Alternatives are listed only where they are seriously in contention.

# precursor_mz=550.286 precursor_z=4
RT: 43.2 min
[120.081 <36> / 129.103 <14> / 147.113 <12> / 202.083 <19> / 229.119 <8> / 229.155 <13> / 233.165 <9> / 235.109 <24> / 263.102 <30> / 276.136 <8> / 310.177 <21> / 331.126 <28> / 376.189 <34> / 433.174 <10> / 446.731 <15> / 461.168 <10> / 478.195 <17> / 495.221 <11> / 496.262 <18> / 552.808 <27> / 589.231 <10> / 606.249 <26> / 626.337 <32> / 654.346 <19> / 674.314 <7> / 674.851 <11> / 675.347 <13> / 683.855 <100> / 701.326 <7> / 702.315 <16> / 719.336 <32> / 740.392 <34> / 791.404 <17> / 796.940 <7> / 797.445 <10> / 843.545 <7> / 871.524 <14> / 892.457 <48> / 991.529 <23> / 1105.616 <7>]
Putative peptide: SNEFQLIDFLVTHSKEYK, 99%
Mods: none
Elemental formula: C101H152N24O31
Matched intensity: 90%
Backbone bonds with an ion: 14 of 17
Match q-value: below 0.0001
Protein's organism: Cellulophaga lytica
Order not shown by the fragments: S1-N2, S14-E16
Peaks accounted for:
imm F 120.08
y1-H2O 129.10
y1 147.11
b2 202.08
internal ID 229.12
internal DF-CO 235.11
internal DF 263.10
internal FQ 276.14
y2 310.18
b3 331.13
internal IDF 376.19
y7²⁺ 446.73
b4-NH3 461.17
b4 478.20
y8²⁺ 496.26
y9²⁺ 552.81
b5-NH3 589.23
b5 606.25
y10²⁺ 626.34
y5 654.35
y11-H2O²⁺ 674.85
y11-NH3²⁺ 675.35
y11²⁺ 683.86
b6-H2O 701.33
b6-NH3 702.32
b6 719.34
y12²⁺ 740.39
y6 791.40
y13²⁺ 796.94
y13²⁺ isotope 797.45
y7 892.46
y8 991.53

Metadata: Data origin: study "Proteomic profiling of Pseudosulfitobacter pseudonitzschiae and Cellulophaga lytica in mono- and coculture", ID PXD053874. The study's record names Cellulophaga lytica and Pseudosulfitobacter pseudonitzschiae. Sample details: material: cells from agar colonies; medium: RMAR agar (1.2% agar). The protein sample was treated with trypsin for digestion. Instrument = Orbitrap Exploris 480; fragmentation = HCD.